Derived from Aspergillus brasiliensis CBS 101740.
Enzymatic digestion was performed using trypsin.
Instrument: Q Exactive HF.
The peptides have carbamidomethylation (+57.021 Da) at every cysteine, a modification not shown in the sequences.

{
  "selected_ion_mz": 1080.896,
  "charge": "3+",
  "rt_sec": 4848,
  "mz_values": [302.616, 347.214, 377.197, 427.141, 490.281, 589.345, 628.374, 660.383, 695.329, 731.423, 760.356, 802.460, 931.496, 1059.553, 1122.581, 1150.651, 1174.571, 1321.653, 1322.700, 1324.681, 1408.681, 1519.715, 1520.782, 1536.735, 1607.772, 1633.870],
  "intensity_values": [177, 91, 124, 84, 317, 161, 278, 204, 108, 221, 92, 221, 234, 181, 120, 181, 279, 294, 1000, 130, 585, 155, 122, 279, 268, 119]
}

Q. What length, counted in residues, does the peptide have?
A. Number of residues: 32.

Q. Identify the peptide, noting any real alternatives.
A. VTTVARPLSGPAGDPTLAQSFDQEAAAVLMAR
Estimated probability: 0.99

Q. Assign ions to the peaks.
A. y3 377.197, y4 490.281, y5 589.345, y6 660.383, y7 731.423, y8 802.460, y9 931.496, y10 1059.553, y11 1174.571, y12 1321.653, y13 1408.681, y14 1536.735, y15 1607.772, b6 628.374, b12 1150.651, b14 1322.700, b16 1520.782, b17 1633.870, y14-NH3 1519.715, y14-NH3²⁺ 760.356

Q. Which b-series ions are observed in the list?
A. b6, b12, b14, b16 and b17.

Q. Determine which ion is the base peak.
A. For m/z 1322.700, the assignment is b14: the first 14 residues (VTTVARPLSGPAGD), charge 1+.